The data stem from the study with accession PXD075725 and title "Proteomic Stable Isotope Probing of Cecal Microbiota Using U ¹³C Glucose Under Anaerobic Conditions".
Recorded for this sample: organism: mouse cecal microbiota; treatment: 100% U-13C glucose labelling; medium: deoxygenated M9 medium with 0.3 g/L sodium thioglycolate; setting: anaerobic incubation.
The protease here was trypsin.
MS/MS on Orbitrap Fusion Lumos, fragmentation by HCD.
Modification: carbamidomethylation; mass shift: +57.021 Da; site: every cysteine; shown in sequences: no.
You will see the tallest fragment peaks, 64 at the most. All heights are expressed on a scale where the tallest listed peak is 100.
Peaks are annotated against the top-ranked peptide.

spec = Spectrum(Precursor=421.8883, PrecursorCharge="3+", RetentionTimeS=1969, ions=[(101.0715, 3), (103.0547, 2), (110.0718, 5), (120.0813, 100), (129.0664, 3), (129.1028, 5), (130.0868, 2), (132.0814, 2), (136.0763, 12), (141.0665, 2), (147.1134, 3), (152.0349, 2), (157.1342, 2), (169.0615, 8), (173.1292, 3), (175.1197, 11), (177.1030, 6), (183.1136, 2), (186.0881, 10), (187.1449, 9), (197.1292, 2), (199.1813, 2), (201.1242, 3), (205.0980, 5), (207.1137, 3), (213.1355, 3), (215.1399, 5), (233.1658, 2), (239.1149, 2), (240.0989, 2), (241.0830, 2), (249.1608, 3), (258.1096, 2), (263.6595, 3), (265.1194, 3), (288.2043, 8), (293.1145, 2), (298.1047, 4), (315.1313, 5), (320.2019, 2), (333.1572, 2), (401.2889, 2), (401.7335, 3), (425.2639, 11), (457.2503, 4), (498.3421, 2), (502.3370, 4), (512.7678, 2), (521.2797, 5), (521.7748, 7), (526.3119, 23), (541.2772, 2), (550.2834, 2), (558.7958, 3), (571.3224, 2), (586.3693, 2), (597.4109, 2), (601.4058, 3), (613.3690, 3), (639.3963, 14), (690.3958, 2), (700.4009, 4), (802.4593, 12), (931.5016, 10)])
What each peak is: y1 +R at 175.1197, y2 +L at 288.2043, y3 +H at 425.2639, y3^2 at 213.1355, y4 +T at 526.3119, y4^2 at 263.6595, y5 +L at 639.3963, y5^2 at 320.2019, y6 +Y at 802.4593, y6^2 at 401.7335, y7 +E at 931.5016, y9^2 +GQ at 558.7958, b2 +FG at 205.0980, b3 +Q at 333.1572, y7-H2O^2 at 457.2503, y8-H2O^2 at 521.2797, y8-NH3^2 at 521.7748, y9-NH3^2 at 550.2834, a2 at 177.1030, internal-GQ at 186.0881, internal-LT-CO at 187.1449, internal-LT-H2O at 197.1292, internal-LT at 215.1399, internal-TH at 239.1149, internal-QE-H2O at 240.0989, internal-QE at 258.1096, internal-EY-CO at 265.1194, internal-EY at 293.1145, internal-GQE at 315.1313, imm. Q at 101.0715, imm. H at 110.0718, imm. F at 120.0813, imm. Y at 136.0763
Likeliest peptide: FGQEYLTHLR [99%]
Modified residues: none
Theoretical neutral mass: 1262.6408 Da
Error: +1.8 ppm
Intensity explained: 79%
Neutral mass: 1262.643 Da
Cleavage: one end was not made by the enzyme
Residues whose order the peaks leave open: none